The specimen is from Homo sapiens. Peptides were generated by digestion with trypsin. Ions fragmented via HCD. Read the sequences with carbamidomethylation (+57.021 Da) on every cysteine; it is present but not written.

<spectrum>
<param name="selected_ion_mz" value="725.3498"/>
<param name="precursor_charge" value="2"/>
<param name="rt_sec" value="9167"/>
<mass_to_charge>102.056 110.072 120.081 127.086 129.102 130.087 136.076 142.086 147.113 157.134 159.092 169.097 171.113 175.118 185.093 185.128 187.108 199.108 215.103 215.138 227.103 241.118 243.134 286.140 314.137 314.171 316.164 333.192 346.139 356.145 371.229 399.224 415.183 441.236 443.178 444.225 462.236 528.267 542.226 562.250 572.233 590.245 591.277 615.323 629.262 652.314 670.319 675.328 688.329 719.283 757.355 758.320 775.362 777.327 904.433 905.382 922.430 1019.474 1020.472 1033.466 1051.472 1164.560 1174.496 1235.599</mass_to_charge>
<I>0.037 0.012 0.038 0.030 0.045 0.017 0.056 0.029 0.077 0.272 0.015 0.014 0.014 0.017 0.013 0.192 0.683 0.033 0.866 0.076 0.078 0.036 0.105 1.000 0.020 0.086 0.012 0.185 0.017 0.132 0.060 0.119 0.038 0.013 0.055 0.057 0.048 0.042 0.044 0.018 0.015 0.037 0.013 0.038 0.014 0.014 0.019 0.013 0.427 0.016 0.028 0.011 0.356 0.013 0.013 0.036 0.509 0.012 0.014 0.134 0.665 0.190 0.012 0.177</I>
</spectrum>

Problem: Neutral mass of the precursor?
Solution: 1448.685 Da [(m/z − 1.00728) × 2].

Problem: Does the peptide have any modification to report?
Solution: None.

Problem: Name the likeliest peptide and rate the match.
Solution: {"DVAIEFSPEEWK": "confident"}

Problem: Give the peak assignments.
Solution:
147.113 y1
333.192 y2
462.236 y3
591.277 y4
688.329 y5
775.362 y6
922.430 y7
1051.472 y8
1164.560 y9
1235.599 y10
215.103 b2
286.140 b3
399.224 b4
528.267 b5
675.328 b6
129.102 y1-H2O
130.087 y1-NH3
316.164 y2-NH3
444.225 y3-H2O
670.319 y5-H2O
757.355 y6-H2O
1033.466 y8-H2O
187.108 a2
371.229 a4
157.134 internal AI-CO
171.113 internal VA
185.093 internal SP
185.128 internal AI
199.108 internal PE-CO
215.138 internal IE-CO
227.103 internal PE
243.134 internal IE
314.137 internal SPE
314.171 internal AIE
356.145 internal PEE
443.178 internal SPEE
542.226 internal PEEW
102.056 Imm-E
120.081 Imm-F
159.092 Imm-W

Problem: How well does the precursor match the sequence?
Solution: The computed m/z is 725.3485; the error is therefore +1.9 ppm.

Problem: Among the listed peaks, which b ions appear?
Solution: b2, b3, b4, b5 and b6.